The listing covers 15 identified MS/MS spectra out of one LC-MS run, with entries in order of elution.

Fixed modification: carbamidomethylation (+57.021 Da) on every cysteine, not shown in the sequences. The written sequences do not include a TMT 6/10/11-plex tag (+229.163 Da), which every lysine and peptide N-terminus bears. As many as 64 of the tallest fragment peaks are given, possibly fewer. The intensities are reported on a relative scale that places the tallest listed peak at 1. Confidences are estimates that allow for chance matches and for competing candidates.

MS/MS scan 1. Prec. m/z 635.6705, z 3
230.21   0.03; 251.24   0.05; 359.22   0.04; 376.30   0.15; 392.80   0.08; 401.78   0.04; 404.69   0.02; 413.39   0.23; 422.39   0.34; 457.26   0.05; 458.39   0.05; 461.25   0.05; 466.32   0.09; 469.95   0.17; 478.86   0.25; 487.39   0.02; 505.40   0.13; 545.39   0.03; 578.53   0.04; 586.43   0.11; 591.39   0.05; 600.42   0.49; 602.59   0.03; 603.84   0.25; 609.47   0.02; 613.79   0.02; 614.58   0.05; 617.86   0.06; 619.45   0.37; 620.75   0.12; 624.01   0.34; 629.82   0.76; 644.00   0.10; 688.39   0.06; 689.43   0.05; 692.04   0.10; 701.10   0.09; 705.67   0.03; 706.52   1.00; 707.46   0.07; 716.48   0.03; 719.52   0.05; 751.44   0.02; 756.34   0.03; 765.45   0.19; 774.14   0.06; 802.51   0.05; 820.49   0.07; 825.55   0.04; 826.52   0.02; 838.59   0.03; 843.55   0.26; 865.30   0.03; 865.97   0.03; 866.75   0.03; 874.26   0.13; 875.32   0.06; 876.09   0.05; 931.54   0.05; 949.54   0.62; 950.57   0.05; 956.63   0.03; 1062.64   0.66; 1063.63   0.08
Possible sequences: {"EVSSSTELHSNEK": 0.99}
Formula: C74[13C]8H135N19[15N]2O30 | Error: +0.2 ppm | Backbone bonds with an ion: 10 of 12 | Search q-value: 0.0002 | Source protein: 1-phosphatidylinositol 4,5-bisphosphate phosphodiesterase gamma-1 (PLCG1, P19174)
Fragment annotation:
y4	706.52
precursor-H2O+++	629.82
b8	1062.64
b7	949.54
b9++	600.42
y3	619.45
y5++	422.39
y5	843.55
y6++	478.86
y6-H2O++	469.95
y1	376.30
y2	505.40
b11-H2O++	692.04
b10++	644.00
b11++	701.10
b7-H2O++	466.32
b8 isotope	1063.63
y4 isotope	707.46
b6	820.49
y12++	774.14
b7 isotope	950.57
b5	719.52
b6-H2O	802.51
b7-H2O	931.54
y5-H2O	825.55
b1	359.22
b6-H2O++	401.78
y6	956.63
b3	545.39
y2-H2O	487.39

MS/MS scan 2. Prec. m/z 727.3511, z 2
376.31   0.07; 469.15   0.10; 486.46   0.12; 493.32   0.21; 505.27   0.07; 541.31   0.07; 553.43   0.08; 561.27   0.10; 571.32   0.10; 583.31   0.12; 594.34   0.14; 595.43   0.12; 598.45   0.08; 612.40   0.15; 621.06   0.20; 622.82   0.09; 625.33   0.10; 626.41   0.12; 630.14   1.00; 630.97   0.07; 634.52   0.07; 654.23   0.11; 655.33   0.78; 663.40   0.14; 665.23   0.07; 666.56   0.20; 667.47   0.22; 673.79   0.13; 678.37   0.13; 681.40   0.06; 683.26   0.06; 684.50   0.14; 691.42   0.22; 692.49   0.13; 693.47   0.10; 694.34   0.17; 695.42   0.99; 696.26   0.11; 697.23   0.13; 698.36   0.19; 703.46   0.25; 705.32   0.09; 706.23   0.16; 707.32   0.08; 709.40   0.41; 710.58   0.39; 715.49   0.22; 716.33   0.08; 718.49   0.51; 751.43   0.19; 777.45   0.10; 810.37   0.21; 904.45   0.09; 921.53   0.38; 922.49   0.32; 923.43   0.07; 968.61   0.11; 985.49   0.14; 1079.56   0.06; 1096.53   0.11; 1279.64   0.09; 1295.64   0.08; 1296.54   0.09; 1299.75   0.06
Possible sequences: {"QFMDEQAAER": 0.90}
Formula: C58[13C]4H97N16[15N]O21S | Error: +0.4 ppm | Backbone bonds with an ion: 5 of 9 | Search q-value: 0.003 | Source protein: Pericentrin (PCNT, O95613)
Fragment annotation:
precursor-H2O++	718.49
y6	703.46
b4	751.43
y9	1096.53
b9	1279.64
b2	505.27
b7	1079.56

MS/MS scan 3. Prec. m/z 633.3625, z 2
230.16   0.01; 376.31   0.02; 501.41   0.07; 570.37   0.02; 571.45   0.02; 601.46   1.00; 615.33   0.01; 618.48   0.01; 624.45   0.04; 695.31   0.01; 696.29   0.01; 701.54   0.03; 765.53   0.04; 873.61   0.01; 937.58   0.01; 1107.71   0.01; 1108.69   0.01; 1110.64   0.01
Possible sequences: {"VGDM(+15.99)LEK": 0.98}
Formula: C49[13C]8H98N10[15N]2O17S | Error: +0.1 ppm | Backbone bonds with an ion: 3 of 6 | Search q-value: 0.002 | Source protein: PCI domain-containing protein 2 (PCID2, Q5JVF3)
Fragment annotation:
y3-NH3	601.46
b3	501.41
precursor-H2O++	624.45
y4	765.53
y1	376.31
y3	618.48

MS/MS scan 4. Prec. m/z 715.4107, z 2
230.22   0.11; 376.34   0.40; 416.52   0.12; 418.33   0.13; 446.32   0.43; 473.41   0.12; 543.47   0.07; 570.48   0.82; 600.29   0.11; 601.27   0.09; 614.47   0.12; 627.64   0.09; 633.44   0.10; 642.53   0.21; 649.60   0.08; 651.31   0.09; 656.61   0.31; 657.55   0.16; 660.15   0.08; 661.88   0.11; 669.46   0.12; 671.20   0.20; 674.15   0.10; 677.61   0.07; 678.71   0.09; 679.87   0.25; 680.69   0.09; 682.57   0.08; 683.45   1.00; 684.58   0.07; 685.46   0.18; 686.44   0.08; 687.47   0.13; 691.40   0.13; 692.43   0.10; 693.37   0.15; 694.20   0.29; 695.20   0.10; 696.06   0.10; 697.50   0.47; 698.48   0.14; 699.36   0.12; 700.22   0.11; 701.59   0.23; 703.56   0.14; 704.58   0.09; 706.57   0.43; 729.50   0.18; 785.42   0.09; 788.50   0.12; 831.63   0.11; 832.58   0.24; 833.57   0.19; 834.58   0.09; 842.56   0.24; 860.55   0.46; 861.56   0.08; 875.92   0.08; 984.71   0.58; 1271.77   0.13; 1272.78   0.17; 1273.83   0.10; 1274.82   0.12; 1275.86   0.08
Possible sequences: {"SEPVSMPPK": 0.99}
Formula: C58[13C]8H110N12[15N]2O18S | Error: +1.1 ppm | Backbone bonds with an ion: 7 of 8 | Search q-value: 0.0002 | Source protein: Proto-oncogene vav (VAV1, P15498)
Fragment annotation:
y3	570.48
y7	984.71
b6	860.55
b2	446.32
precursor-H2O++	706.57
y1	376.34
b6-H2O	842.56
a6	832.58
y4	701.59
b4	642.53
b5	729.50
a2	418.33
y5	788.50
y2	473.41
a4	614.47
b6 isotope	861.56
b3	543.47

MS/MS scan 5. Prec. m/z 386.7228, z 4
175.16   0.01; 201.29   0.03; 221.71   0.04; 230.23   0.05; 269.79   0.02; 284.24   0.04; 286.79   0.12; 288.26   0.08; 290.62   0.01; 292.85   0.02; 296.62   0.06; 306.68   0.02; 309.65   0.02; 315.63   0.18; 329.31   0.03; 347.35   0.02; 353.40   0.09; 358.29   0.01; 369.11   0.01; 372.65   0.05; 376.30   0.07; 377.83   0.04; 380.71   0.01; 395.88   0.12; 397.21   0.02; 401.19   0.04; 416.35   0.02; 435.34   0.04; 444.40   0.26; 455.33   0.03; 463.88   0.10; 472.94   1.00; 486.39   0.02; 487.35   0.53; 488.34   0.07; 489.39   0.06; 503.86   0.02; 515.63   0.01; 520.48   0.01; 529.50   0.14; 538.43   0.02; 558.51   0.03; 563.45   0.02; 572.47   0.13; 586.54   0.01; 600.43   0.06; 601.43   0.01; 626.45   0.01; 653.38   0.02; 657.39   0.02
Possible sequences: {"WAIGPHDHILR": 0.99}
Formula: C69[13C]4H111N20[15N]O16 | Error: -0.1 ppm | Backbone bonds with an ion: 7 of 10 | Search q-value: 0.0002 | Source protein: Hedgehog-interacting protein (HHIP, Q96QV1)
Fragment annotation:
y8++	472.94
b2	487.35
y7++	444.40
y8+++	315.63
y9++	529.50
b8++ or a3	572.47
y6++	395.88
y8-H2O++	463.88
y9+++	353.40
y2	288.26
b2 isotope	488.34
b3	600.43
b5++	377.83
y3	401.19
b4	657.39
y4	538.43
b7++	503.86
b3 isotope	601.43

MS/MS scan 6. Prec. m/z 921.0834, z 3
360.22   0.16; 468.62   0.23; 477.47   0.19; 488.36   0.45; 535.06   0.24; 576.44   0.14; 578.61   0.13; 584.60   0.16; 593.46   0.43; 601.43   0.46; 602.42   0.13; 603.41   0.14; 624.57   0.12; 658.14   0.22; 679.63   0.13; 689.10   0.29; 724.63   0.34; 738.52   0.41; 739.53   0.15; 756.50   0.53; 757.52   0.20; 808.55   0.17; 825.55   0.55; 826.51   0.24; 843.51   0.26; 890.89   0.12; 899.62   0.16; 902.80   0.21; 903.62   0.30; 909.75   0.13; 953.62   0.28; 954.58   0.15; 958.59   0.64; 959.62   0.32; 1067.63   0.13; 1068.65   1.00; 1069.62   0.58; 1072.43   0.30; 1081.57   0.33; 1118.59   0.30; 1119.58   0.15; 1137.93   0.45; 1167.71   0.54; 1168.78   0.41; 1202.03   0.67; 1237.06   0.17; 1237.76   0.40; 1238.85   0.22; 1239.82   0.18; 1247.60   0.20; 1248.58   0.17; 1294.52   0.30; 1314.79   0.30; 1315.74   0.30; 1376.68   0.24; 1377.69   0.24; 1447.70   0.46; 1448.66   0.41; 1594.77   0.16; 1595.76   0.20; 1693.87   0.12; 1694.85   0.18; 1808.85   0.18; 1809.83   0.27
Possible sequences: {"SFEYSDCEEAFVDQSHLQANR": 0.99}
Formula: C115[13C]4H174N31[15N]O42S | Error: -0.2 ppm | Backbone bonds with an ion: 18 of 20 | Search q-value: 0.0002 | Source protein: Zinc finger protein 121 (ZNF121, P58317)
Fragment annotation:
y9	1068.65
b18++	1202.03
b6	958.59
y9 isotope	1069.62
y7	825.55
y10	1167.71
b4	756.50
y5	601.43
b10	1447.70
b17++	1137.93
y4	488.36
b3	593.46
y10 isotope	1168.78
b10 isotope	1448.66
y6	738.52
b10++	724.63
b6 isotope	959.62
b7	1118.59
b20++	1294.52
y11	1314.79
y11 isotope	1315.74
b9++	689.10
y8	953.62
b5	843.51
y7 isotope	826.51
y9++	535.06
b9 isotope	1377.69
b9	1376.68
y11++	658.14
y15++	902.80
b8	1247.60
b4 isotope	757.52
y8++	477.47
b13	1808.85
b8 isotope	1248.58
y7-NH3	808.55
b19++	1237.06
y10++	584.60
y3	360.22
b11	1594.77
y6 isotope	739.53
b7 isotope	1119.58
y8 isotope	954.58
y5 isotope	602.42
b12	1693.87
b8++	624.57

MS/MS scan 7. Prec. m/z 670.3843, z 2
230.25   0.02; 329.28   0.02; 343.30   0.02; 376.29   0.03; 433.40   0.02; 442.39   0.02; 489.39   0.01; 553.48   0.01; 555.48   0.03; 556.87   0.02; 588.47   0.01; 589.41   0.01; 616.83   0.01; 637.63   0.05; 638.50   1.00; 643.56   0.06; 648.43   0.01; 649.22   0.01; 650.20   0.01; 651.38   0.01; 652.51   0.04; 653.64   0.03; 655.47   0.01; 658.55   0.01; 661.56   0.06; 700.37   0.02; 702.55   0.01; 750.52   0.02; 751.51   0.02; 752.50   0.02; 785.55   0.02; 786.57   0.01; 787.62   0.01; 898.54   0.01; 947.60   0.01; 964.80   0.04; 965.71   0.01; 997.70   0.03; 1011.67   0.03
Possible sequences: {"VLIFSQM(+15.99)TR": 0.85, "VLIYSQMTR": 0.10}
More than one sequence is compatible with the scan.
Formula: C57[13C]4H103N14[15N]O16S | Error: +0.6 ppm | Backbone bonds with an ion: 4 of 8 | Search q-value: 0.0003
Fragment annotation, assuming the first:
y5	638.50
precursor-H2O++	661.56
b3	555.48
y8	1011.67
y6	785.55
b2	442.39
y6 isotope	786.57

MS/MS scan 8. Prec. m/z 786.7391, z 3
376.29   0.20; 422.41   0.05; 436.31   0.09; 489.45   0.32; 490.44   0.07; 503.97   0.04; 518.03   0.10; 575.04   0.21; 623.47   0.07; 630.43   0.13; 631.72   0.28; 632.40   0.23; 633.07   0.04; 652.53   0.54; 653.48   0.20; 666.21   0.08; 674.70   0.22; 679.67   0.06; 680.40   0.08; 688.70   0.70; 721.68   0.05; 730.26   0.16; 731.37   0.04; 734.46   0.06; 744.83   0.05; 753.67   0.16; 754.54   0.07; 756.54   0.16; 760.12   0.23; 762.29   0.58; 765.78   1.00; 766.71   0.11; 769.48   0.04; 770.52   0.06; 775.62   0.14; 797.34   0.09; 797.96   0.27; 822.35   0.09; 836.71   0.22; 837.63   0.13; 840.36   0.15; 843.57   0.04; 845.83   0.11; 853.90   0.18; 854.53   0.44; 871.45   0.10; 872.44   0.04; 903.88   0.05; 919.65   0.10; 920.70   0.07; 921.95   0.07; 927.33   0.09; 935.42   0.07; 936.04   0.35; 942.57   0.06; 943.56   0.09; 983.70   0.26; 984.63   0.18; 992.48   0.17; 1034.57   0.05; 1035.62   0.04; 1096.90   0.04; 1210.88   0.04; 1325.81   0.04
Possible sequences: {"TECNHYNNIM(+15.99)ALYLK": 0.99}
Formula: C98[13C]8H166N24[15N]2O30S2 | Error: +1.7 ppm | Backbone bonds with an ion: 11 of 14 | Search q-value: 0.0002 | Source protein: DNA damage-binding protein 1 (DDB1, Q16531)
Fragment annotation:
y4	765.78
b9++	688.70
b10++	762.29
y3	652.53
y2	489.45
b8++	631.72
y6	983.70
y5	836.71
b7++	575.04
y3 isotope	653.48
y1	376.29
y6 isotope	984.63
b12++	853.90
y5 isotope	837.63
y4 isotope	766.71
b5	871.45
b6++	518.03
b5++	436.31
b11++	797.34
y2 isotope	490.44
b4	734.46
b6	1034.57
b5 isotope	872.44
y7	1096.90
b6 isotope	1035.62
y8	1210.88

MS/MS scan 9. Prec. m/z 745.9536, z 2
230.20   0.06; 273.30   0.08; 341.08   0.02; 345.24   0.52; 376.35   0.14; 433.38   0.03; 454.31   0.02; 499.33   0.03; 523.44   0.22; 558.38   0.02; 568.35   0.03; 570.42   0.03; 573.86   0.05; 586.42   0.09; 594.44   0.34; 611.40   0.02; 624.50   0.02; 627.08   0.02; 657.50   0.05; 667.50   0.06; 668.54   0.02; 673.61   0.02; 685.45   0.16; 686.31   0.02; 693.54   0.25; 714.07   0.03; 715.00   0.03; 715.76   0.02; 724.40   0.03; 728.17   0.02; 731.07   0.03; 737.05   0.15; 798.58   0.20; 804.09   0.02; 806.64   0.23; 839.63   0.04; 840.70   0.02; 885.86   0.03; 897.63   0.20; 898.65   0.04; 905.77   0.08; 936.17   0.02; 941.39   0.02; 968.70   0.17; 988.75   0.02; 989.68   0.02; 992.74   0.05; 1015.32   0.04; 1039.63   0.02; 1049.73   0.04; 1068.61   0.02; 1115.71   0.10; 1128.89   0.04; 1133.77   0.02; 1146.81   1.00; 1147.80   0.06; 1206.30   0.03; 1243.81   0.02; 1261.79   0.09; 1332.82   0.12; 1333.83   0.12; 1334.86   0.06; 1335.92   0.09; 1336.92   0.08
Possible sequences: {"DPGSVIVAFK": 0.99}
Formula: C64[13C]8H117N13[15N]2O18 | Error: +1.1 ppm | Backbone bonds with an ion: 9 of 9 | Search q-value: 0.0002
Fragment annotation:
y9	1146.81
b1	345.24
y3	594.44
y4	693.54
y5	806.64
y2	523.44
b6	798.58
b7	897.63
b8	968.70
b5	685.45
precursor-H2O++	737.05
y1	376.35
b9	1115.71
b4	586.42
y6	905.77
b5-H2O	667.50
y9 isotope	1147.80
a5	657.50
y9++	573.86
y7	992.74
y9-H2O	1128.89
y8	1049.73
b7 isotope	898.65
b4-H2O	568.35
b3	499.33
b5 isotope	686.31
a4	558.38
b5-H2O isotope	668.54

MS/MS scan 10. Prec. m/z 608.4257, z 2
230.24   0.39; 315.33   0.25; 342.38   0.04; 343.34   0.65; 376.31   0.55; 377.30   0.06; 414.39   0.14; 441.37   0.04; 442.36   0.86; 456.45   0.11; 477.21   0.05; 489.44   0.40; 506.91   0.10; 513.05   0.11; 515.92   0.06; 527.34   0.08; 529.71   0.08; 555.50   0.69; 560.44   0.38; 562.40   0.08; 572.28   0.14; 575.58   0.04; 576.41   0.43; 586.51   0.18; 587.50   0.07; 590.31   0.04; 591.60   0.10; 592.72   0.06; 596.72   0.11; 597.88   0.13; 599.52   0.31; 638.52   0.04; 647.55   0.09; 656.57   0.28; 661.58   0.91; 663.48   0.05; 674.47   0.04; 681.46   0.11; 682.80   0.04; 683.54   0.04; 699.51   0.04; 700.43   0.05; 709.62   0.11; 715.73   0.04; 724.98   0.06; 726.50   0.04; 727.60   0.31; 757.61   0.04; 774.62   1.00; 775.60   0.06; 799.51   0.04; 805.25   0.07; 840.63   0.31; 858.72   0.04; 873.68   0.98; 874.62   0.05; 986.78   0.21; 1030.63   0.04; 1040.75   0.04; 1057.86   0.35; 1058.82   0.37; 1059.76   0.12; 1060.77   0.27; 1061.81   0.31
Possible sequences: {"LVITALK": 0.99}
Formula: C52[13C]8H108N10[15N]2O13 | Error: +0.0 ppm | Backbone bonds with an ion: 6 of 6 | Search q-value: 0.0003 | Source protein: Protein zer-1 homolog (ZER1, Q7Z7L7)
Fragment annotation:
y5	774.62
y6	873.68
y4	661.58
b2	442.36
b3	555.50
b1	343.34
y1	376.31
y2	489.44
y3	560.44
precursor-H2O++	599.52
b6	840.63
b5	727.60
b4	656.57
a1	315.33
a2	414.39
b5-H2O	709.62
y1 isotope	377.30
y5 isotope	775.60
y6 isotope	874.62
y5-NH3	757.61
b4-H2O	638.52

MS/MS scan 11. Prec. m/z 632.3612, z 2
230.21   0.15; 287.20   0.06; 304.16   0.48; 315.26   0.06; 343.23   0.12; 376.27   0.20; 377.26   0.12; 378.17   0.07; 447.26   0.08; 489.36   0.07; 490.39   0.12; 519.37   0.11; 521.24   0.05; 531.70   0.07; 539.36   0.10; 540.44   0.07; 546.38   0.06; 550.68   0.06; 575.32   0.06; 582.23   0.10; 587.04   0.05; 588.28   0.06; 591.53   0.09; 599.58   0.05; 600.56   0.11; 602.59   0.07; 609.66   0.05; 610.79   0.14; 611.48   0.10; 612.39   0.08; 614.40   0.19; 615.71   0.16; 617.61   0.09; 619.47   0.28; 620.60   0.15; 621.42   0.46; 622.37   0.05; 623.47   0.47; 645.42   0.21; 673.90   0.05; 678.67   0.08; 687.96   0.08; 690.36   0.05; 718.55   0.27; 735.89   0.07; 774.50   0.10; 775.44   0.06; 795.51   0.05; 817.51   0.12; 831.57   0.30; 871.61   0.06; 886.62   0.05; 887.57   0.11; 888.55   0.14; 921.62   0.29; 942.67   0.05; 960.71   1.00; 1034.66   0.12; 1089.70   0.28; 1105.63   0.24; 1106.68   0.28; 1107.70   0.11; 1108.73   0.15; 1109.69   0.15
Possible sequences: {"LFEVLEER": 0.99}
Formula: C55[13C]4H95N12[15N]O17 | Error: +0.4 ppm | Backbone bonds with an ion: 7 of 7 | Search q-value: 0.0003 | Source protein: E3 ubiquitin-protein ligase TRIM36 (TRIM36, Q9NQ86)
Fragment annotation:
b6	960.71
y2	304.16
precursor-H2O++	623.47
b5	831.57
y7	921.62
b3	619.47
b7	1089.70
b4	718.55
y5	645.42
b3 isotope	620.60
b2	490.39
b1	343.23
y6	774.50
a3	591.53
y6 isotope	775.44
y2-NH3	287.20
y4	546.38
a1	315.26
b6-H2O	942.67

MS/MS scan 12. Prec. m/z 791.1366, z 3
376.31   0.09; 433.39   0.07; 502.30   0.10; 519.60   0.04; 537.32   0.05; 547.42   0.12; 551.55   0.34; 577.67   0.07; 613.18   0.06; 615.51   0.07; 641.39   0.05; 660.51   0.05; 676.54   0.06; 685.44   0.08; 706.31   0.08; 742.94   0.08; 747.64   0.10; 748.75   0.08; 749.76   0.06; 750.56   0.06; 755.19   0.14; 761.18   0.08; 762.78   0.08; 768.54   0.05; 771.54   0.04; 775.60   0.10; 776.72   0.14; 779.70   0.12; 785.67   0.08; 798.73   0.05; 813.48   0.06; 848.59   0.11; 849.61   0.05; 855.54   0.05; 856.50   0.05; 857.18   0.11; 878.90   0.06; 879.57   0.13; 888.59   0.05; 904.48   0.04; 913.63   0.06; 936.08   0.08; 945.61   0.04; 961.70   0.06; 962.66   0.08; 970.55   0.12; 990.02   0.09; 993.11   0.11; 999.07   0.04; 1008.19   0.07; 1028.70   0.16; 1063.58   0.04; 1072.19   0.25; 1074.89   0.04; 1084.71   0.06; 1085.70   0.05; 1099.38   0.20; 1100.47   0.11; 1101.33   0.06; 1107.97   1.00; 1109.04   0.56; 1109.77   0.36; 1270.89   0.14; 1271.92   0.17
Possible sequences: {"SANICIGRPVLLTSLNGK": 0.99}
Formula: C98[13C]8H185N27[15N]2O29S | Error: +2.4 ppm | Backbone bonds with an ion: 14 of 17 | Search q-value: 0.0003 | Source protein: ATPase family gene 2 protein homolog A (AFG2A, Q8NB90)
Fragment annotation:
b8++	551.55
y10	1270.89
y3	547.42
b16++	970.55
y6	848.59
b5	775.60
y5	747.64
b3	502.30
y1	376.31
b12++	762.78
y2	433.39
b4	615.51
y7	961.70
b8-NH3	1084.71
y6 isotope	849.61
b8-NH3 isotope	1085.70
y4	660.51
b6	888.59
b7	945.61
y8	1074.89

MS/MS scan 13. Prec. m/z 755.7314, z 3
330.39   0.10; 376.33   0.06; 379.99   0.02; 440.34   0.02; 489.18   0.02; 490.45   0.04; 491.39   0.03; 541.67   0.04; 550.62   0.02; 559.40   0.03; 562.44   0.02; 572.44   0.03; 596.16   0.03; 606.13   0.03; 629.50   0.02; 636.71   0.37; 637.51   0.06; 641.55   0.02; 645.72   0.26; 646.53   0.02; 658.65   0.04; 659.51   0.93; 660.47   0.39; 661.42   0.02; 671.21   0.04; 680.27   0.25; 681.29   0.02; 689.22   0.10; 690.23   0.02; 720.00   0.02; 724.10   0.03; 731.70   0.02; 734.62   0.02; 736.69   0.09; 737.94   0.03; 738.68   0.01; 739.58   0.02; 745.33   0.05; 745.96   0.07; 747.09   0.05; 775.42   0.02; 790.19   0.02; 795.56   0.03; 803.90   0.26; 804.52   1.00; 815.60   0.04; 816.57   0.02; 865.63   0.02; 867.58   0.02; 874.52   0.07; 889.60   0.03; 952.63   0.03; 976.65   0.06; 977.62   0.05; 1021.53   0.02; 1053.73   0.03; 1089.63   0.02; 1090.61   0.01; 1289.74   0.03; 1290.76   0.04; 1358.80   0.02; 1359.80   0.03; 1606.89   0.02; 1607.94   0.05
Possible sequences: {"LTGAGWGGCTVSMVPADK": 0.99}
Formula: C93[13C]8H163N23[15N]2O29S2 | Error: +1.1 ppm | Backbone bonds with an ion: 10 of 17 | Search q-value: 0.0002 | Source protein: N-acetylgalactosamine kinase (GALK2, Q01415)
Fragment annotation:
y4	659.51
y4 isotope	660.47
b11-H2O++	636.71
b11++	645.72
b14++	803.90
b12-H2O++	680.27
b12++	689.22
y4++	330.39
y7	976.65
y1	376.33
b6	815.60
b11	1289.74
y6	889.60
b4	572.44
b10++	596.16
y3	562.44
b6 isotope	816.57
b14	1606.89
b9	1089.63
b5	629.50
b9 isotope	1090.61

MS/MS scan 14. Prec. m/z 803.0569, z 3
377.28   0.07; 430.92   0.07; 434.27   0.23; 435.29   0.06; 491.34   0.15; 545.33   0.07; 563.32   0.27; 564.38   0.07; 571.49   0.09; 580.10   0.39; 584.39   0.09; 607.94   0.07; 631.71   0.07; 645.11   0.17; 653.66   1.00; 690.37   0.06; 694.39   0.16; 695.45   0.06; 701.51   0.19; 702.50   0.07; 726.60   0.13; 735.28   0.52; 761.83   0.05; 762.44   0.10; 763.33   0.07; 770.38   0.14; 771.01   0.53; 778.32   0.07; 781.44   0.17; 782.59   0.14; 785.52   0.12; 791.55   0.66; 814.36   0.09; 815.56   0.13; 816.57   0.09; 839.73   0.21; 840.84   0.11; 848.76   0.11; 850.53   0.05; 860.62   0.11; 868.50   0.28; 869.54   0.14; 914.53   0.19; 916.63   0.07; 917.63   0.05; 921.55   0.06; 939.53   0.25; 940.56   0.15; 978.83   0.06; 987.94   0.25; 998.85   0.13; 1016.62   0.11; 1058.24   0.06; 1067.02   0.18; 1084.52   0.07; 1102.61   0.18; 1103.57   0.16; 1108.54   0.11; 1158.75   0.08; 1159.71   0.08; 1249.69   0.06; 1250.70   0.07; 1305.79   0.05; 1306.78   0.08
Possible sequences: {"FNPLNTNQFYASSMEGTTR": 0.99}
Formula: C102[13C]4H160N27[15N]O34S | Error: +0.5 ppm | Backbone bonds with an ion: 12 of 18 | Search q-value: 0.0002 | Source protein: DNA damage-binding protein 2 (DDB2, Q92466)
Fragment annotation:
b9++	653.66
b10++	735.28
b8++	580.10
y8	868.50
y5	563.32
y9	939.53
y4	434.27
b4	701.51
y10	1102.61
y7	781.44
y6	694.39
y10 isotope	1103.57
b2	491.34
y9 isotope	940.56
b11++	770.38
y8 isotope	869.54
b5	815.56
b8	1158.75
y5-H2O	545.33
b6	916.63
y10-H2O	1084.52
b4 isotope	702.50
y5 isotope	564.38
y6 isotope	695.45
y4 isotope	435.29
y9-H2O	921.55
y11	1249.69
b9	1305.79
y8-H2O	850.53

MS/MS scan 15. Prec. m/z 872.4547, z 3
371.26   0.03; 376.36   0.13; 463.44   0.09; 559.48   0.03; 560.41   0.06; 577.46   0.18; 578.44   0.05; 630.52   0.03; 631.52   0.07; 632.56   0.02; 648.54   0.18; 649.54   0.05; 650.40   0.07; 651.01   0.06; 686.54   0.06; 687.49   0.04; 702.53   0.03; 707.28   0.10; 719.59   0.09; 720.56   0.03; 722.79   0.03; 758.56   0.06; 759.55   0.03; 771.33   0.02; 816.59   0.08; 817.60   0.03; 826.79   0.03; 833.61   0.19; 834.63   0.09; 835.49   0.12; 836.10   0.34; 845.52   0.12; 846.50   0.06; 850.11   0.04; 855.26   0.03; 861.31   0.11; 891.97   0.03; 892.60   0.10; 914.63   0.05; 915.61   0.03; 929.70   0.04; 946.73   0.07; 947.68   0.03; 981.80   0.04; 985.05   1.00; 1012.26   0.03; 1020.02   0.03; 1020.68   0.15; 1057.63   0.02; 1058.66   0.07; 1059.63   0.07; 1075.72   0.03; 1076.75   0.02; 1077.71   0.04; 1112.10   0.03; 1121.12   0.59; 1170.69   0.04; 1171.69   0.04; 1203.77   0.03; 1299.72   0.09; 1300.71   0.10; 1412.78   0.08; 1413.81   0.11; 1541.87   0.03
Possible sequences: {"YYMASPDLEIQEINAANSK": 0.99}
Formula: C110[13C]8H185N25[15N]2O37S | Error: +2.6 ppm | Backbone bonds with an ion: 14 of 18 | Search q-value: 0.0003 | Source protein: [Pyruvate dehydrogenase (acetyl-transferring)] kinase isozyme 2, mitochondrial (PDK2, Q15119)
Fragment annotation:
y6	833.61
y4	648.54
y3	577.46
y1	376.36
b5	845.52
b12++	835.49
b10++	707.28
b9	1299.72
y6 isotope	834.63
y2	463.44
y5	719.59
y6-NH3	816.59
b10	1412.78
y4-NH3	631.52
y8-NH3	1058.66
y7	946.73
y3-NH3	560.41
b5 isotope	846.50
b4	758.56
y4 isotope	649.54
y3 isotope	578.44
b8	1170.69
b8 isotope	1171.69
y5 isotope	720.56
b4 isotope	759.55
y6-NH3 isotope	817.60
b13++	891.97
y5-NH3	702.53
y8	1075.72
y4-H2O	630.52
y3-H2O	559.48
b16++	1020.02
y7 isotope	947.68
y9	1203.77
y4-NH3 isotope	632.56
y8 isotope	1076.75
b7	1057.63

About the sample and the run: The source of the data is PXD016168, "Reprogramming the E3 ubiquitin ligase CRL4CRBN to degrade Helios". The sample was taken from Homo sapiens. Recorded for this sample: run type: fraction series; strain: Jurkat; material: cells; health: T-cell acute lymphoblastic leukemia cell line; time: 4 hours; tmt channels: vehicle (DMSO) x3, ALV1 1 µM, ALV2 1 µM; fraction: 18. Digestion: trypsin. MS/MS on Orbitrap Fusion Lumos, fragmentation by CID. Fragment masses are of low resolution, good to about 0.5 m/z.